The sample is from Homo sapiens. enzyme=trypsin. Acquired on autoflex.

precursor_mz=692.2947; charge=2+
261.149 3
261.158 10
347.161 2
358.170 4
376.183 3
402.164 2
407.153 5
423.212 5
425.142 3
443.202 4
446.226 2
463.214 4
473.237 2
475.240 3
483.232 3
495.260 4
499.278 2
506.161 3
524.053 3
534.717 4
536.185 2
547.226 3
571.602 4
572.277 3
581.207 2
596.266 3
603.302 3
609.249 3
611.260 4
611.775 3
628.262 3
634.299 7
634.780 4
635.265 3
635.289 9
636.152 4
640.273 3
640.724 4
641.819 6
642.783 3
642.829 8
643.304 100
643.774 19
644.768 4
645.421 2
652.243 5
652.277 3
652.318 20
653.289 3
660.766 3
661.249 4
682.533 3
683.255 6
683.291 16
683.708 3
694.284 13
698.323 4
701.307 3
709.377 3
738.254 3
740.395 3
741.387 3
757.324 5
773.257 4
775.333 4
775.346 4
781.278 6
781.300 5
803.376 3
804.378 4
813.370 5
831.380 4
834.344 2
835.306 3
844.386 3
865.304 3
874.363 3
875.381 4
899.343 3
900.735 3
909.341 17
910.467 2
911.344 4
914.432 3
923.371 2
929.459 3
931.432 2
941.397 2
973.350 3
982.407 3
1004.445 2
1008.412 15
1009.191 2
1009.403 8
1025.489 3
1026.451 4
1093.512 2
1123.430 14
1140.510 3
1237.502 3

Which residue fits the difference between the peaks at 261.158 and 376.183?
Observed difference: 115.025. Matching residue: aspartate (D). Residue mass: 115.027.

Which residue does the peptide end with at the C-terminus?
Residue: lysine (K).

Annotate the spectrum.
261.158 [y2], 358.170 [y3-H2O], 376.183 [y3], 483.232 [b5-H3PO4], 581.207 [b5], 603.302 [y5], 643.304 [precursor-H3PO4++], 652.243 [b6], 683.291 [precursor-H2O++], 781.278 [b7], 803.376 [y7], 909.341 [b8], 914.432 [y9-NH3], 931.432 [y9], 1008.412 [b9], 1123.430 [b10], 1237.502 [b11]

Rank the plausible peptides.
- RES(ph)GAAEQVDNK - high, 99%

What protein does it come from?
Rabankyrin-5 (ANKFY1, Q9P2R3), residues 859 to 870.

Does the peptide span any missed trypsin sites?
Total missed: 1 (after R1).